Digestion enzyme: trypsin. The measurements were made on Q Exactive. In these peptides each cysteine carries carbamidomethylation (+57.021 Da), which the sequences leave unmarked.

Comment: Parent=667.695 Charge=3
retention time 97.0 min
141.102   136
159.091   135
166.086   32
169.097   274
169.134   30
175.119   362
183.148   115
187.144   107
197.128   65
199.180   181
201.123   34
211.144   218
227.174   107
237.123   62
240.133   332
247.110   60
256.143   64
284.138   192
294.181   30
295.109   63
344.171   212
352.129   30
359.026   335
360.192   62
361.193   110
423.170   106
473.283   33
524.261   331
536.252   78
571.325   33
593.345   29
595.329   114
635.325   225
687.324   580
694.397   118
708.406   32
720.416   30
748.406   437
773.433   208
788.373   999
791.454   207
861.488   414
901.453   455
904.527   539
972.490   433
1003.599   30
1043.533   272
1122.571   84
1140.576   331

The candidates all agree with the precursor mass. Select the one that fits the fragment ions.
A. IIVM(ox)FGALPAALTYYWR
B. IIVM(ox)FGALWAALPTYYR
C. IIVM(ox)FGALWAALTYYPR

A.

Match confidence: 99%
Fragment ions: int(PA-CO) 141.102, imm(W) 159.091, int(PA) 169.097, y(1) 175.119, int(LP-CO) 183.148, a(2) 199.180, int(LP) 211.144, b(2) 227.174, int(PAA) 240.133, int(VM(ox)) 247.110, int(M(ox)F) 295.109, y(4)++ 344.171, int(IVM(ox)) 360.192, y(2) 361.193, int(M(ox)FGA) 423.170, b(4) 473.283, y(3) 524.261, y(4) 687.324, b(7) 748.406, y(5) 788.373, b(8) 861.488, y(6) 901.453, y(7) 972.490, y(8) 1043.533, y(9)-H2O 1122.571, y(9) 1140.576